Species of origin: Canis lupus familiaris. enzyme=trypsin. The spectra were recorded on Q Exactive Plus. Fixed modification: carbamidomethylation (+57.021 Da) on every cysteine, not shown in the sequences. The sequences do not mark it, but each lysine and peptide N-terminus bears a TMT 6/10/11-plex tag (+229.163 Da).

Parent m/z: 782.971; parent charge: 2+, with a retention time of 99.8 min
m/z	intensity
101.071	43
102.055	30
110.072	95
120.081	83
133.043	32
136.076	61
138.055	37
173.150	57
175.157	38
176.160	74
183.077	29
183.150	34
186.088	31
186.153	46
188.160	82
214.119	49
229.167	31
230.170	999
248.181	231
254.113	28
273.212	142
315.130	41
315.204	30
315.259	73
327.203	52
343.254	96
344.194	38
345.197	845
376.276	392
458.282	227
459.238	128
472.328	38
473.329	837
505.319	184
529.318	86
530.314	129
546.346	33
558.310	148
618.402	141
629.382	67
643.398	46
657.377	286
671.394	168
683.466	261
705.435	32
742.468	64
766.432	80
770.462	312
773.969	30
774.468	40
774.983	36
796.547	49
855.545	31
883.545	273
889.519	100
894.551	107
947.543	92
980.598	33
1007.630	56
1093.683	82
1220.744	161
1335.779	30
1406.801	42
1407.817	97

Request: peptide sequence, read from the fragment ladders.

Precursor (2+) at m/z 782.971: neutral mass 1563.927 Da.

y ions in order from the C-terminus, measured from water plus a proton (19.018):
y1 376.276: +357.258 = K(+229.16)
y2 505.319: +129.043 = E
y3 618.402: +113.083 = L/I
y5 894.551: +276.149 = a mass that would fit L/I + Y
y6 1007.630: +113.079 = L/I
y8 1220.744: +213.114 = a mass that would fit G + R, or N + V
From the end of the y ladder to the whole peptide (MH+): 344.19 = tentatively D, after taking off the terminal +229.16

Here is the b series, read from the N-terminus and starting from a proton (1.007):
b1 345.197: +344.190 = tentatively D, after taking off the terminal +229.16
b2 459.238: +114.041 = N
b3 558.310: +99.072 = V
b4 671.394: +113.084 = L/I
b6 947.543: +276.149 = a mass that would fit L/I + Y
Subtracting water and the last b ion from MH+: 599.38 = a gap, left open

Result: {344.190}NVL{276.149}LEK, incomplete where a mass is shown. L is written for L/I.

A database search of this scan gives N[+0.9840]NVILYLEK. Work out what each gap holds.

[+229.1629]-N[+0.9840] weighs 344.190, for the gap of 344.190.
LY weighs 276.147, for the gap of 276.149.
The whole peptide comes to 1563.928 Da, against 1563.927 measured.

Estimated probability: 0.99
What each peak is:
376.276 y(1)
505.319 y(2)
618.402 y(3)
894.551 y(5)
1007.630 y(6)
1220.744 y(8)
345.197 b(1)
459.238 b(2)
558.310 b(3)
671.394 b(4)
947.543 b(6)
530.314 a(3)
643.398 a(4)
773.969 precursor-H2O²⁺
327.203 int. NVI
102.055 imm E
136.076 imm Y
230.170 cleaved tag
774.468 precursor-H2O²⁺ 13C